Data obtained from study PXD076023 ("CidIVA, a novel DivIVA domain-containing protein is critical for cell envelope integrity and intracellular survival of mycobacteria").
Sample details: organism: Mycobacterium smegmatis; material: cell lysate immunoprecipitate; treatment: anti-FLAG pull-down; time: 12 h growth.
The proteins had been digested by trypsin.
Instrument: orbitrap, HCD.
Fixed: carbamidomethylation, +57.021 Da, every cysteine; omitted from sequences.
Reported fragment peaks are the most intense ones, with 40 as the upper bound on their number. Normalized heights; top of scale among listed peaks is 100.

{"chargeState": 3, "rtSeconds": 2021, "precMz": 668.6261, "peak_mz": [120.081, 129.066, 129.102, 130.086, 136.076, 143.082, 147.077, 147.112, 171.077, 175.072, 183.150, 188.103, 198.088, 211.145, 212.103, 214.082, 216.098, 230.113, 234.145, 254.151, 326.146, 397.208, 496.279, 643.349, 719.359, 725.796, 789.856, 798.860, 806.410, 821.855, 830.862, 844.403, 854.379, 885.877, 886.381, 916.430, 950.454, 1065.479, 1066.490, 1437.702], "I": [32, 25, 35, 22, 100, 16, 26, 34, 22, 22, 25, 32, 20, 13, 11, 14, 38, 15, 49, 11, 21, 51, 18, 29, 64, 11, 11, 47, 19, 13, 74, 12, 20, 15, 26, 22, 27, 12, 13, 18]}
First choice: NTQPIM[Oxidation]DTDGSYFVYSK with a sodium ion in place of a proton (+21.982 Da) (unlocalised)
Certainty: strong
Fragment annotation: 147.112: y1, 234.145: y2, 397.208: y3, 496.279: y4, 643.349: y5, 806.410: y6, 950.454: y8, 1065.479: y9, 725.796: y12++, 830.862: y14++, 216.098: b2, 129.102: y1-H2O, 130.086: y1-NH3, 798.860: y14-CH4SO++, 821.855: y14-H2O++, 885.877: y15-H2O++, 886.381: y15-NH3++, 198.088: b2-H2O, 326.146: b3-H2O, 188.103: a2, 183.150: internal PI-CO, 211.145: internal PI, 212.103: internal TQ-H2O, 230.113: internal TQ, 120.081: imm. F, 136.076: imm. Y, 1066.490: y9 iso1